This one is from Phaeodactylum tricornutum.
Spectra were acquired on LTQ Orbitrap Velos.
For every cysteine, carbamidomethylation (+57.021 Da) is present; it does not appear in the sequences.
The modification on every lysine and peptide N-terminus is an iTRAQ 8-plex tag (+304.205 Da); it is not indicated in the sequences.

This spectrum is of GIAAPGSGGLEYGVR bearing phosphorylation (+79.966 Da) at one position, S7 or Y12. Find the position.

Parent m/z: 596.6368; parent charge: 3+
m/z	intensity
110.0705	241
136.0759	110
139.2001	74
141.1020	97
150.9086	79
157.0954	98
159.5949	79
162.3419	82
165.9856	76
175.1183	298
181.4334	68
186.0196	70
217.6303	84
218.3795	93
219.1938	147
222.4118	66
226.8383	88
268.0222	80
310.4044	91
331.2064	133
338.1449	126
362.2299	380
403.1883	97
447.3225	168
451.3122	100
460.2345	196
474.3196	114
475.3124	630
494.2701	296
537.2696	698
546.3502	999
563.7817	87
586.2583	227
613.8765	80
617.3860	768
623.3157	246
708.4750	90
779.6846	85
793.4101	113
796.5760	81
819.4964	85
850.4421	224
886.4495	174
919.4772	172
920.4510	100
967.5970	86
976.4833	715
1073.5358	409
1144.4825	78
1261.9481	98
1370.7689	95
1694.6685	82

The site that agrees with y4 at 494.2701, y5 at 623.3157 and y8 at 850.4421 is S7 and not Y12. Assigned site S7: GIAAPGS[+79.9663]GGLEYGVR.

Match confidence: high
Ion assignments: {"b3": 546.3502, "b4": 617.3860, "y10-H3PO4": 976.4833, "y11-H3PO4 2+": 537.2696, "b2": 475.3124, "y11-H3PO4": 1073.5358, "b1": 362.2299, "y1": 175.1183, "y4": 494.2701, "y5": 623.3157, "y11 2+": 586.2583, "y8": 850.4421, "y9-H3PO4 2+": 460.2345, "a2": 447.3225, "y3": 331.2064, "y7": 793.4101, "Imm-Y": 136.0759, "b7-H2O": 920.4510, "int. GV": 157.0954}